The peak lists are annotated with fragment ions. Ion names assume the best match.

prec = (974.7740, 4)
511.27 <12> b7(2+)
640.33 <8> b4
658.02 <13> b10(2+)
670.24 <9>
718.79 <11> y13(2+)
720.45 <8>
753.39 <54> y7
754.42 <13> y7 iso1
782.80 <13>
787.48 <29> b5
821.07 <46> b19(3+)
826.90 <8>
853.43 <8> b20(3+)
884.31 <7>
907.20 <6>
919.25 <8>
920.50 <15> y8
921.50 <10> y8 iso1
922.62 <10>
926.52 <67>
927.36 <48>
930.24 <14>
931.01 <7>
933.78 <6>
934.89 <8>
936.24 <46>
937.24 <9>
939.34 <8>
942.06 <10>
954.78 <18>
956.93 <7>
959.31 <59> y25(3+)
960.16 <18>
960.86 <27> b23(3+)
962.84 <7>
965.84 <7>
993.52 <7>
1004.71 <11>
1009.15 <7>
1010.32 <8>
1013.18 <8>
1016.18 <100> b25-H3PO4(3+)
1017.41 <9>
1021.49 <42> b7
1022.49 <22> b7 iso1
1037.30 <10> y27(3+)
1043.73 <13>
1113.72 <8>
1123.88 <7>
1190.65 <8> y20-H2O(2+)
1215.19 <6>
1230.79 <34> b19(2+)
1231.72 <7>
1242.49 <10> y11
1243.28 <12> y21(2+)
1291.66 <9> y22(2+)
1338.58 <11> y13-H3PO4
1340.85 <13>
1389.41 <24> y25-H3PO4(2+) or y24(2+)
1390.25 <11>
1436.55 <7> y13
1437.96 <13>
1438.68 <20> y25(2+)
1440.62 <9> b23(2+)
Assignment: (tmt)-TVPLFPHPPVPSLSTSESK(tmt)PPPQPS(ph)PPTSPVR (strong); else (tmt)-TVPLFPHPPVPSLSTSESK(tmt)PPPQPSPPTS(ph)PVR (very weak)
Mods: a TMT 6/10/11-plex tag on the N-terminus, a TMT 6/10/11-plex tag on K19 and phosphorylation on S25 | Molecular formula: C170[13C]8H282N41[15N]2O52P | Calculated mass: 3895.0691 Da | Precursor error: -0.6 ppm | Matched intensity: 57% | From protein: Pleckstrin homology domain-containing family A member 7 (PLEKHA7, Q6IQ23) | Protein positions: 843-874 | Organism: Homo sapiens | Precursor neutral mass: 3895.067 Da | Residues the ladder does not order: T1-L4, P6-H7, P8-V10, S12-K19, P22-Q23, P26-R32

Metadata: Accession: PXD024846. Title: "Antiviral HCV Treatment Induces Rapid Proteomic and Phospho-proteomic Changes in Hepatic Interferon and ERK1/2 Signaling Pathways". The sample was sourced from Homo sapiens. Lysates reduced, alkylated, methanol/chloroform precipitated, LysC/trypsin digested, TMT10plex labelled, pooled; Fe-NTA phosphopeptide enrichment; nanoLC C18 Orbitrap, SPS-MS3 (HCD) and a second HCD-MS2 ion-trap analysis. Sample details: material: liver biopsy; clinical group: chronic hepatitis C virus infection; treatment: before and after direct-acting antiviral therapy mixed in TMT plex. Tandem mass spectra were obtained on Orbitrap Fusion. Fragment masses are of low resolution, good to about 0.5 m/z.